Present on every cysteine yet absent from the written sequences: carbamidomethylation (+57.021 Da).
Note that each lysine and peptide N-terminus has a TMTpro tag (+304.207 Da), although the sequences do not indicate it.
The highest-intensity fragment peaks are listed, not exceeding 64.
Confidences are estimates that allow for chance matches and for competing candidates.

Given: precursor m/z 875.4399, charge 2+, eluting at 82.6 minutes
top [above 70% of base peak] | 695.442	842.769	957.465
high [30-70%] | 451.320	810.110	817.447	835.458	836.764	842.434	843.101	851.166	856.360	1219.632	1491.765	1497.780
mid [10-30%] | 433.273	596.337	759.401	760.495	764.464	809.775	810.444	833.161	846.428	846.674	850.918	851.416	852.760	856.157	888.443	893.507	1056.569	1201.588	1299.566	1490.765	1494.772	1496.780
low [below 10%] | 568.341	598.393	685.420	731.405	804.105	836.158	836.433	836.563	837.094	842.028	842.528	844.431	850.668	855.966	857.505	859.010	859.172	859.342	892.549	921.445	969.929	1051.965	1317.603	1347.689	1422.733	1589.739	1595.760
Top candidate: QYYES[Phospho]PFK
Confidence in the match: 99%
Elemental formula: C67[13C]14H119N12[15N]4O24P | Calculated mass: 1748.8672 Da | Error: -1.1 ppm | Share of listed intensity explained: 35% | Bond coverage: 7 of 7 | Organism: Plasmodium falciparum | Observed mass: 1748.865 Da | Order not fixed by the main ion series: none
Assignments:
m/z 433.273: b1
m/z 451.320: y1
m/z 568.341: a2
m/z 596.337: b2
m/z 598.393: y2
m/z 695.442: y3
m/z 731.405: a3
m/z 759.401: b3
m/z 764.464: y4-H3PO4
m/z 844.431: y4-H2O
m/z 888.443: b4
m/z 893.507: y5-H3PO4
m/z 957.465: b5-H3PO4
m/z 1056.569: y6-H3PO4
m/z 1201.588: b7-H3PO4
m/z 1219.632: y7-H3PO4
m/z 1299.566: b7
m/z 1317.603: y7

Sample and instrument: The material is from Plasmodium falciparum 3D7. Conditions of this sample: strain: 3D7; material: schizonts; treatment: compound 2 for 2 h then washout for 15 min; extract: phosphopeptides (SMOAC TiO2 and Fe-NTA), high pH reversed-phase fraction; tmt mix: PKG-GFP control, pkg T695A and pkg T695E lines (rapamycin treated), 3 biological x 2 technical replicates; fraction: 4. The digestion used trypsin. The peptide ions were fragmented by CID; the mass spectrometer was Orbitrap Eclipse.